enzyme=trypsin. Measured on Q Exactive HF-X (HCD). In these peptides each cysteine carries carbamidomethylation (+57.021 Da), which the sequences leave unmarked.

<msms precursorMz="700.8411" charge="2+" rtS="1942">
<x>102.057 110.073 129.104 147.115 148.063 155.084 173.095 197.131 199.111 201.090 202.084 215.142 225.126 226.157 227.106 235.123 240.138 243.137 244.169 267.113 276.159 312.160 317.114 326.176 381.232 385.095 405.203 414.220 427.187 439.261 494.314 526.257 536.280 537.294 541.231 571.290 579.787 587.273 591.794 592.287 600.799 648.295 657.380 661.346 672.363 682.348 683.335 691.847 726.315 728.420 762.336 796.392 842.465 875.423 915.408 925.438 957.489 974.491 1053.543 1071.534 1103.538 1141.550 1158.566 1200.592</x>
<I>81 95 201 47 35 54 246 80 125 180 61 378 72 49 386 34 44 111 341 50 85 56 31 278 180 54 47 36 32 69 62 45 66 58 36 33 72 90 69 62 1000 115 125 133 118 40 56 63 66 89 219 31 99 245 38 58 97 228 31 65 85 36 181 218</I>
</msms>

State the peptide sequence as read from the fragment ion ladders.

Neutral precursor mass: 1399.668 Da, from m/z 700.8411 at charge 2+.

y ions in order from the C-terminus, measured from water plus a proton (19.018):
y1 148.063: +129.045 = E
y2 276.159: +128.096 = K
y3 405.203: +129.044 = E
y(n) 648.295: +243.092 = a mass that would fit D + Q, or E + N, or G + W
y(n) 762.336: +114.041 = N
y(n) 875.423: +113.087 = L/I
y(n) 974.491: +99.068 = V
y(n) 1103.538: +129.047 = E
y(n) 1200.592: +97.054 = P
Difference between MH+ and the last y ion: 200.08 = a mass that would fit A + E

b ions in order from the N-terminus, measured from a proton (1.007):
b2 201.090: +200.083 = a mass that would fit A + E
b4 427.187: +226.097 = a mass that would fit E + P
b5 526.257: +99.070 = V

Reading, N- to C-terminus: (200.083 Da)PEVLN(243.092 Da)EKE (unresolved stretches are given as masses). Any L could be I.

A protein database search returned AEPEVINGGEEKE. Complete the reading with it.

AE accounts for the 200.083 gap (calc. 200.080).
GGE accounts for the 243.092 gap (calc. 243.086).
The peptide's calculated mass is 1399.647 Da.

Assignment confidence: 99%
Identified fragments:
102.057 Imm-E
148.063 y1+
173.095 a2+
201.090 b2+
276.159 y2+
326.176 int(PEV)
405.203 y3+
427.187 b4+
439.261 int(PEVI)
526.257 b5+
591.794 y11-H2O++
592.287 y11-NH3++
600.799 y11++
648.295 y6+
762.336 y7+
875.423 y8+
974.491 y9+
1103.538 y10+
1200.592 y11+